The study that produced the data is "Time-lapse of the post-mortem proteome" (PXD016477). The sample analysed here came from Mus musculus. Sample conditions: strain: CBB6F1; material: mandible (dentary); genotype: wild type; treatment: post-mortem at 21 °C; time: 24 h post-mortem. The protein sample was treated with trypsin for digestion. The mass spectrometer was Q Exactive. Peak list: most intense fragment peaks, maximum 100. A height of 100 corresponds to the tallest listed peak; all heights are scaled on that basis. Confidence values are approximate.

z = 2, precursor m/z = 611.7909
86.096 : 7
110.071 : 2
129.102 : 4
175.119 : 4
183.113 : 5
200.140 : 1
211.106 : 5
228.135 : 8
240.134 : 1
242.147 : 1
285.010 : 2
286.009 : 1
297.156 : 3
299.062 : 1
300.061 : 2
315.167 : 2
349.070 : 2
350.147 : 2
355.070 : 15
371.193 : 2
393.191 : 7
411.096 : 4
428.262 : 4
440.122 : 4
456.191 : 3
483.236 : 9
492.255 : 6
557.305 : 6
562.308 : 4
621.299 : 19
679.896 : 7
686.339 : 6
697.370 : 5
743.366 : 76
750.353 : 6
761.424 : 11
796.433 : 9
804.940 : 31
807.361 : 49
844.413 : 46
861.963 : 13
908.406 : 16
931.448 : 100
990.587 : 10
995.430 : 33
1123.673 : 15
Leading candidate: INSTGEEVAM(ox)R
How sure: high, 99%
Not ruled out: n/a
Elemental formula: C48H83N15O20S
Matched intensity: 71%
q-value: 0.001
Measured neutral mass: 1221.567 Da
Peak annotations: 86.096: Imm-L/I, 175.119: y1, 200.140: a2, 211.106: b2-17, 228.135: b2, 297.156: b3-18, 315.167: b3, 393.191: y3, 428.262: y4-64, 492.255: y4, 557.305: y5-64, 621.299: y5, 686.339: y6-64, 743.366: y7-64, 750.353: y6, 807.361: y7, 844.413: y8-64, 908.406: y8, 931.448: y9-64, 995.430: y9